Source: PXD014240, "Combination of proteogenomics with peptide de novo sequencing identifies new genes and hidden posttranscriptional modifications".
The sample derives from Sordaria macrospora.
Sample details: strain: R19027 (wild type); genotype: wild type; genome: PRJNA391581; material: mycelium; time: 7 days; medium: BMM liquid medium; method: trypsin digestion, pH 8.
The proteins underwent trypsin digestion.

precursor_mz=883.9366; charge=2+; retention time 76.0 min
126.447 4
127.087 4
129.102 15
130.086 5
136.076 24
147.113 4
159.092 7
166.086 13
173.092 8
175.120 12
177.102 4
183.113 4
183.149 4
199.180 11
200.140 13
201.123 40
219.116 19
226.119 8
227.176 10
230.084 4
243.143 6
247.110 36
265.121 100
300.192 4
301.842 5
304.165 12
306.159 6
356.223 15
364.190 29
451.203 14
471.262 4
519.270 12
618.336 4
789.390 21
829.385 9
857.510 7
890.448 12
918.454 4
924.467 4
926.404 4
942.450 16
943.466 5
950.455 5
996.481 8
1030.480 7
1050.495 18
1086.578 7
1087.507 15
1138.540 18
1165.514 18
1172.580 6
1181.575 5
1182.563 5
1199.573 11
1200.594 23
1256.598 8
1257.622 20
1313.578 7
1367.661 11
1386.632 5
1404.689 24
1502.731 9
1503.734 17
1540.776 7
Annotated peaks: y2 265.121; y3 364.190; b2 243.143; b3 356.223; b4 471.262; b7 829.385; b8 942.450; b11 1199.573; b12 1256.598; b14 1502.731; y2-CH4SO 201.123; y2-H2O 247.110; y3-CH4SO 300.192; b2-NH3 226.119; b11-H2O 1181.575; b11-NH3 1182.563; b13-NH3 1386.632; GFV internal 304.165; b14 isotope 1503.734
Possible identities:
  NKLDEDNLSGIGFVM[Oxidation]V (prob. 0.99)
Modified residues: oxidation on M15 | Formula: C76H123N19O27S | Monoisotopic mass: 1765.8557 Da | Mass error: +1.7 ppm | Source protein: Glycylpeptide N-tetradecanoyltransferase (SMACR_07452, A0A8S8ZCQ8) | Position in protein: 556-571 | Protein's organism: Sordaria macrospora | Neutral mass: 1765.859 Da | Stretches of unproven order: N1-K2, E5-N7, S9-I11, M15-V16